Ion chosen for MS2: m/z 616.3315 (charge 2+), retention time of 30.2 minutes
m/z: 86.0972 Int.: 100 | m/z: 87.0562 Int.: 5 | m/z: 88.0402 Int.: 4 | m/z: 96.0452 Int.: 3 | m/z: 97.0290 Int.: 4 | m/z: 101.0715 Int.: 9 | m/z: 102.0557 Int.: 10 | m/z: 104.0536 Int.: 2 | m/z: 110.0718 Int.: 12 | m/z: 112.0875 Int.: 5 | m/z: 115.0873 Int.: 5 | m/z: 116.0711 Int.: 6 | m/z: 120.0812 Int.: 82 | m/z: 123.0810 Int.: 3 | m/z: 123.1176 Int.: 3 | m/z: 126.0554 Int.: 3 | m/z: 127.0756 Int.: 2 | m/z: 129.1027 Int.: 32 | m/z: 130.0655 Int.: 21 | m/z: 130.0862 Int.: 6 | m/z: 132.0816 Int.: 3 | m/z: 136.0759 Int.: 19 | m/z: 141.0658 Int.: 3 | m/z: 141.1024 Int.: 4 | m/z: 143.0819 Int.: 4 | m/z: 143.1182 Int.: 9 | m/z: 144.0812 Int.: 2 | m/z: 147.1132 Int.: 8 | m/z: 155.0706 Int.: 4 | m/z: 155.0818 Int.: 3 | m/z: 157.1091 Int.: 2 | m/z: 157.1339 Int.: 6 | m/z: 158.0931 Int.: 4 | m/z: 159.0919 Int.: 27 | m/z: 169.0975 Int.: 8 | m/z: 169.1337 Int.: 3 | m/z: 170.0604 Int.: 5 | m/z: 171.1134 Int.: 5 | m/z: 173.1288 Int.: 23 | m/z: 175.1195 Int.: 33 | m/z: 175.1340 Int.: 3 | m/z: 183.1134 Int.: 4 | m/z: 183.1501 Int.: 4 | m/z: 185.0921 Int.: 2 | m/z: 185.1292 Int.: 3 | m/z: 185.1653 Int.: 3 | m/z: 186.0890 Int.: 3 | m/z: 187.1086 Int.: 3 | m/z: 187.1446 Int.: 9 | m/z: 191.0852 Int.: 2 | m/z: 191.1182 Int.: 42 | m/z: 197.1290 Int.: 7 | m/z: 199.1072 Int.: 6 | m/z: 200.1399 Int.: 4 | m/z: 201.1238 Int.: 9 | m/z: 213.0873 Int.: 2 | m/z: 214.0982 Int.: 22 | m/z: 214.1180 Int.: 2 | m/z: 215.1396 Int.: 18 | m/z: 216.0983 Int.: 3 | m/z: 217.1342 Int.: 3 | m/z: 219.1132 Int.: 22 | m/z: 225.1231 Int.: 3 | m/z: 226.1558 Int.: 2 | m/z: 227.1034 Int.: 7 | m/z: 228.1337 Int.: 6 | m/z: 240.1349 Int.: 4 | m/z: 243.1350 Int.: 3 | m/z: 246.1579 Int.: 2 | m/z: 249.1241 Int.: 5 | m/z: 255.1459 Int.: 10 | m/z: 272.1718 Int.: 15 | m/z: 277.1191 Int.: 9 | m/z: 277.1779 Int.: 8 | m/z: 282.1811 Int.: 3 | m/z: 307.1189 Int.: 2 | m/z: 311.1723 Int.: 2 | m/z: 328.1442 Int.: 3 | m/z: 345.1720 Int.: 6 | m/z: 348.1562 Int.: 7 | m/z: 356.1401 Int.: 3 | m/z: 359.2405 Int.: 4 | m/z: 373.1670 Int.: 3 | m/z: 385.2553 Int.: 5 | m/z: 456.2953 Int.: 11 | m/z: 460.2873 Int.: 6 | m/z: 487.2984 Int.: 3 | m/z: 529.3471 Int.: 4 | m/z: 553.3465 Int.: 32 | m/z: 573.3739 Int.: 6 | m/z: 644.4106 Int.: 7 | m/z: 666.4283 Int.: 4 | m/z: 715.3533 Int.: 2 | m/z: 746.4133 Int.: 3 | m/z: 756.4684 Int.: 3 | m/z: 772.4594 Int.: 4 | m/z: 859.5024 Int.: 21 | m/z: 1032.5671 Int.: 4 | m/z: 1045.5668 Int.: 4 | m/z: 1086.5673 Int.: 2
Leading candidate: WWSQALTLAR, 99%
Theoretical neutral mass: 1230.6509 Da; Matched intensity: 26%; Bonds covered: 7 of 9; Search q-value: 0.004; From protein: Putative Vitamin B12 transporter BtuB (NITMOv2_1830, A0A0K2GBC1); Location: 296-305; Protein's organism: Nitrospira moscoviensis; Measured neutral mass: 1230.648 Da; Stretches of unproven order: S3-Q4
Ions assigned: 86.0972 immonium L/I | 101.0715 immonium Q | 112.0875 immonium R-NH3 | 157.1091 y1-H2O | 158.0931 y1-NH3 | 159.0919 immonium W | 175.1195 y1 | 246.1579 y2 | 345.1720 a2 | 359.2405 y3 | 373.1670 b2 | 460.2873 y4 | 573.3739 y5 | 644.4106 y6 | 859.5024 y8

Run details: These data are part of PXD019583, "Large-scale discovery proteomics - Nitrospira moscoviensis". The sample is from Nitrospira moscoviensis. Experimental condition: strain: M-1; genome: NZ_CP011801.1; material: cells; medium: NOB mineral salts medium with nitrite; setting: membrane bioreactor, steady state; extract: membrane protein fraction (DDM solubilised). The peptides result from digestion with trypsin. The data come from Q Exactive.